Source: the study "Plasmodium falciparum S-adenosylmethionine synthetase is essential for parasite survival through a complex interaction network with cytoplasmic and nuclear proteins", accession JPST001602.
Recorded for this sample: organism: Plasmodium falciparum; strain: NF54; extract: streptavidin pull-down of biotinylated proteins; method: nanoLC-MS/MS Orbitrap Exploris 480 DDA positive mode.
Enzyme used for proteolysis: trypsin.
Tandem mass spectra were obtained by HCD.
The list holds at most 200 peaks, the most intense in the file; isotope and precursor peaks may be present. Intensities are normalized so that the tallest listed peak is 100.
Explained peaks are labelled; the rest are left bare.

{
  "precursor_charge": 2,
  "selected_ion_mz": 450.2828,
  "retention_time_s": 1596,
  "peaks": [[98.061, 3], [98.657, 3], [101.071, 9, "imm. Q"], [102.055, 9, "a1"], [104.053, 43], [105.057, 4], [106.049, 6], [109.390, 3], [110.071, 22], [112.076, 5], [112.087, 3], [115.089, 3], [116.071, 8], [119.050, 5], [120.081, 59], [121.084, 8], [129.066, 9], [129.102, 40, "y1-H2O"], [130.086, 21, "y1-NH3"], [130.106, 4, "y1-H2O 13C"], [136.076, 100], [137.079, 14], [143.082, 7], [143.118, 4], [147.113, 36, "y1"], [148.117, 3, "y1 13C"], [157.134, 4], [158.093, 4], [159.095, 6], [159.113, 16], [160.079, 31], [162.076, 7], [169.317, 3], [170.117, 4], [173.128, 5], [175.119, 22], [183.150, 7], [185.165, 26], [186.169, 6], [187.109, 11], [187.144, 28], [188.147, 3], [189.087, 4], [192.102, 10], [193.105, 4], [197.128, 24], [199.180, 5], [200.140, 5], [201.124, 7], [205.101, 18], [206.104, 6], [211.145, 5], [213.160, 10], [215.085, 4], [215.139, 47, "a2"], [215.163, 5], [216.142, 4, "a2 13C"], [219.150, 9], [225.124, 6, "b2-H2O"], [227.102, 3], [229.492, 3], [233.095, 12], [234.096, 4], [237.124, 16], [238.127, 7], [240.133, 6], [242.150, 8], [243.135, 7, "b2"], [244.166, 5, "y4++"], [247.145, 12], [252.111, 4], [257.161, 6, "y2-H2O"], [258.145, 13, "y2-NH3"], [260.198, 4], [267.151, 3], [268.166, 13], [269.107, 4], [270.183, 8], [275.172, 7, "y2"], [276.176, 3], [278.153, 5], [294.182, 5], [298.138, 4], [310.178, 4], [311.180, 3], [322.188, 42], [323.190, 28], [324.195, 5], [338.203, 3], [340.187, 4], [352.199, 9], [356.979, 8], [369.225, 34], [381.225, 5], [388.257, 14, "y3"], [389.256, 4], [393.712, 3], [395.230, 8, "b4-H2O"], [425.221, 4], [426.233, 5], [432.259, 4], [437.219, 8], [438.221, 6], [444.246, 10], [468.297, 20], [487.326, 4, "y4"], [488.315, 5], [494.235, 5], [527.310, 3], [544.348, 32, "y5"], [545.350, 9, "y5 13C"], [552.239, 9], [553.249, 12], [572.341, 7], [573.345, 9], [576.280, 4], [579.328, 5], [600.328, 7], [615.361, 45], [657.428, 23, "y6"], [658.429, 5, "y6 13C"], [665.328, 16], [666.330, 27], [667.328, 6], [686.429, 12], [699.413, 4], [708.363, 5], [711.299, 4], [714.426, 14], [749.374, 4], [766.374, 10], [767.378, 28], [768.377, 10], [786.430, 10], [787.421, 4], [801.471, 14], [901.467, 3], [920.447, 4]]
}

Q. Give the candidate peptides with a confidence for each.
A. EIIGVLQK (firm)

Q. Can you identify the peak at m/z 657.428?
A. The peak at m/z 657.428 comes from y6, that is, the last 6 residues (IGVLQK), charge 1+.

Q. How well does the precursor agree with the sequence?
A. Error in ppm: +2.5 (calculated m/z 450.2817).

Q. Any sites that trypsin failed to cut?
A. The peptide contains none.